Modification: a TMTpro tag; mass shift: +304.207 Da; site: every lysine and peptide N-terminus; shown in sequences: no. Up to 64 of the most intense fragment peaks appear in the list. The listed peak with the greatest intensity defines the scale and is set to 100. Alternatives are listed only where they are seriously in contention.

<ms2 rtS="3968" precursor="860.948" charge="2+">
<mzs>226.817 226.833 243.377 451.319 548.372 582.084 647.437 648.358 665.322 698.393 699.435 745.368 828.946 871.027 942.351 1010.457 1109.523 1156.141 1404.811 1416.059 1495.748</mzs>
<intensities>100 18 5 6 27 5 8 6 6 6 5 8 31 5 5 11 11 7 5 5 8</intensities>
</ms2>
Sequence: DNMFM(ox)DVPK [fairly confident]; or DNM(ox)FMDVPK [doubtful]
Localization is not certain.
PTMs: oxidation on M5; Explained intensity: 35%; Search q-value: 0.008; Observed mass: 1719.881 Da; Stretches of unproven order: D1-M3, F4-D6
Peak annotations, assuming the first: y1 at 451.32, y2 at 548.37, y3 at 647.44, b3 at 665.32, b6-64 at 1010.46, b7-64 at 1109.52, precursor-64^2 at 828.95

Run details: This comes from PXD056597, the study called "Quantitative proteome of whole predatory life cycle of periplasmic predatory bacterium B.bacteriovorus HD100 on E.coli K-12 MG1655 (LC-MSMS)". Organism(s): Bdellovibrio bacteriovorus HD100. The sample: strain: HD100 and K-12 MG1655; material: cell pellet; genotype: wild type; medium: Ca/HEPES buffer. Proteins were cut into peptides with trypsin. Instrument used: Orbitrap Fusion Lumos.